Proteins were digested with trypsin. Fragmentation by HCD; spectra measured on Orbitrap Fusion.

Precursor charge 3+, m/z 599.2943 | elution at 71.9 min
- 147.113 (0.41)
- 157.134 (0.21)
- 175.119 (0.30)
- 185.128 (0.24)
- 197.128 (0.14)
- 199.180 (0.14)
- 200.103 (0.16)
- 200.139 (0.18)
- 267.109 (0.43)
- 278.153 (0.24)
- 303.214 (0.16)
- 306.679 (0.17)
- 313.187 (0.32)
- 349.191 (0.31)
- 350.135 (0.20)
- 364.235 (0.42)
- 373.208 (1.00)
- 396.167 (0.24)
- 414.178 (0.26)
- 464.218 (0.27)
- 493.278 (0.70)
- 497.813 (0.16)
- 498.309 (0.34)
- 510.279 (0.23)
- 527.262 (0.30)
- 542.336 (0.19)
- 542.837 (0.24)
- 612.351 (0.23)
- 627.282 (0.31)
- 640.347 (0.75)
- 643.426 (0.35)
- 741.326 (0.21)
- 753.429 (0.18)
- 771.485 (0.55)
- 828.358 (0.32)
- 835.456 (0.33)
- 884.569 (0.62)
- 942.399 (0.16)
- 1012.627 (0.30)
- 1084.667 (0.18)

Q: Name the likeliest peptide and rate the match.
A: IIHEFITNSNYDAMK (confident, 99%)

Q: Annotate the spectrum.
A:
mz,ion
147.113,y1
199.180,a2
278.153,y2
349.191,y3
350.135,int. YDA
364.235,b3
396.167,int. HEF-H2O
414.178,int. HEF
464.218,y4
493.278,b4
527.262,int. IHEF
612.351,a5
627.282,y5
640.347,b5
741.326,y6
753.429,b6
828.358,y7
942.399,y8
Apparently also in the isolation window: IAQLQNLIKR, 2+, precursor 598.88. Ions: y1 175.119, b2 185.128, y2 303.214, b3 313.187, y5 643.426, y6 771.485, y7 884.569, y8 1012.627